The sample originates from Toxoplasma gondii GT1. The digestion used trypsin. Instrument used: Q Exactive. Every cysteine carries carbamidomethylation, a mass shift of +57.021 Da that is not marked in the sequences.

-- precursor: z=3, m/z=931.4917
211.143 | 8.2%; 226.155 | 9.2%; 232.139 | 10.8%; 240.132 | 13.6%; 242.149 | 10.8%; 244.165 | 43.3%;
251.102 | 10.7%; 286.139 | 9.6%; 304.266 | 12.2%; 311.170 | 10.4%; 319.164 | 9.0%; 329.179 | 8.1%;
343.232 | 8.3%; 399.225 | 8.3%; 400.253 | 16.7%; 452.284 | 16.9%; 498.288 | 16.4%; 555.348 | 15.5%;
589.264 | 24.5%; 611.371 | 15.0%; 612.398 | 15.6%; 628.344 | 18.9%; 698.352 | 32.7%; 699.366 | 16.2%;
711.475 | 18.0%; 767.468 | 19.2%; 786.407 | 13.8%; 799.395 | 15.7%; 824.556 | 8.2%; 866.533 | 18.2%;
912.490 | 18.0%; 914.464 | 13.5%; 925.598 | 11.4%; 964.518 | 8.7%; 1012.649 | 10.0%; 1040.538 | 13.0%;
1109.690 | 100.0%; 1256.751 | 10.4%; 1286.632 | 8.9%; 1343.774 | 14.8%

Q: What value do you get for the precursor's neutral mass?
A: 2791.453 Da, the result of (m/z minus 1.00728) times 3.

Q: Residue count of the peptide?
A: Residues: 25.

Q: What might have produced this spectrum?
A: LSQMEPLLQMDYSFPSTIVLVGVPK
Estimated confidence: 0.99

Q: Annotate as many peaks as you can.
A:
1109.690	y11
244.165	y2
698.352	int. PLLQMD
589.264	b5
711.475	y7
912.490	b8
452.284	int. PLLQ
400.253	y4
498.288	int. PSTIV
799.395	b7
612.398	y6
555.348	y11++
611.371	int. PSTIVL
1343.774	y13
1040.538	b9
925.598	y9
242.149	int. LQ
251.102	int. YS
1256.751	y12
311.170	b3-H2O
1012.649	y10
286.139	int. PST
226.155	y2-H2O
1286.632	b11
343.232	y3
211.143	int. PL
824.556	y8
329.179	b3

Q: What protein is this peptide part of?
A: Eukaryotic translation initiation factor 3 subunit B (TGGT1_222860, A0A125YS98), residues 43 to 67.

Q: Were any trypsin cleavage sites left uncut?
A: Missed cleavages: none.

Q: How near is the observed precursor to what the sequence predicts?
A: The calculated m/z comes out at 931.4919, for an error of -0.3 ppm.